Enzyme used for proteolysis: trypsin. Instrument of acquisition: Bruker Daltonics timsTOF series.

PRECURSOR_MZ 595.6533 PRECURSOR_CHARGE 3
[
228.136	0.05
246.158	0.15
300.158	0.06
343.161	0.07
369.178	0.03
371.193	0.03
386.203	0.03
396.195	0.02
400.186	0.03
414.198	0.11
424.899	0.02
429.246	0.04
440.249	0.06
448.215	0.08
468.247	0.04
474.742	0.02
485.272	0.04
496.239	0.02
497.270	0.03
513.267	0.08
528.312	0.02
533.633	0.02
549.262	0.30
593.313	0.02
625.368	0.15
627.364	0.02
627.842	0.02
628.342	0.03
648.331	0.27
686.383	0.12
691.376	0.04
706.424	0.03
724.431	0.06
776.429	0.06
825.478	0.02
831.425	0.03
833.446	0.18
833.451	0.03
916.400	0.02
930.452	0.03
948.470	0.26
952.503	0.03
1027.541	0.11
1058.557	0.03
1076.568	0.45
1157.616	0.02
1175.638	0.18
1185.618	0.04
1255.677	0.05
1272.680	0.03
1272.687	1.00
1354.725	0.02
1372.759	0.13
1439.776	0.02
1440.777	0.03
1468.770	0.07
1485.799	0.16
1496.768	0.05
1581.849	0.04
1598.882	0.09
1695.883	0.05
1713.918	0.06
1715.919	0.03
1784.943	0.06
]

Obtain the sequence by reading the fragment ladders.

The precursor has m/z 595.6533 and charge 3+, which gives a neutral mass of 1783.938 Da.

Reading from the C-terminal end, the y series starts at water plus a proton (19.018):
y2 246.158: +227.140 = a gap that fits A + R, or L/I + N, or Q + V (order open)
y4 448.215: +202.057 = a gap that fits D + S (order open)
y5 549.262: +101.047 = T
y6 648.331: +99.069 = V
y7 776.429: +128.098 = K
y8 833.446: +57.017 = G
y9 948.470: +115.024 = D
y10 1076.568: +128.098 = K
y11 1175.638: +99.070 = V
y12 1272.687: +97.049 = P
y14 1485.799: +213.112 = a gap that fits G + R, or N + V (order open)
y15 1598.882: +113.083 = L/I
y16 1713.918: +115.036 = D
Interval from the last y ion to the full peptide (MH+): 71.03 = A

b series, N-terminal end first, starting from the mass of a proton (1.007):
b? 300.158: +299.151 = a gap that fits L/I + W (order open)
b? 414.198: +114.040 = N
b? 513.267: +99.069 = V
b? 952.503: +439.236 = a gap that this step does not resolve

These steps get as far as ADLNVPVKDGKVT{202.057}{227.140}, leaving the gaps open. I and L are not distinguished.

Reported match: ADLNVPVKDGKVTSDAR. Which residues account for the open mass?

202.057 = SD (calculated 202.059)
227.140 = AR (calculated 227.138)
Whole peptide: calculated 1783.943 Da, measured 1783.938.

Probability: 0.99
Annotation: y2 at 246.158, y4 at 448.215, y5 at 549.262, y6 at 648.331, y7 at 776.429, y8 at 833.446, y9 at 948.470, y9++ at 474.742, y10 at 1076.568, y11 at 1175.638, y12 at 1272.687, y13++ at 686.383, y14 at 1485.799, y15 at 1598.882, y15+++ at 533.633, y16 at 1713.918, b3 at 300.158, b4 at 414.198, b5 at 513.267, b9 at 952.503, y9-H2O at 930.452, y10-H2O at 1058.557, y11-H2O at 1157.616, y12-NH3 at 1255.677, y12-H2O++ at 627.842, y12-NH3++ at 628.342, y13-NH3 at 1354.725, y14-NH3 at 1468.770, y15-NH3 at 1581.849, y16-H2O at 1695.883, b5-NH3 at 496.239, b7-H2O at 691.376, b9-NH3++ at 468.247, a4 at 386.203, a5 at 485.272, precursor at 1784.943, int(LN) at 228.136, int(DLN) at 343.161, int(KDGK) at 429.246, int(PVKD) at 440.249, int(PVKDG) at 497.270, int(PVKDGK) at 625.368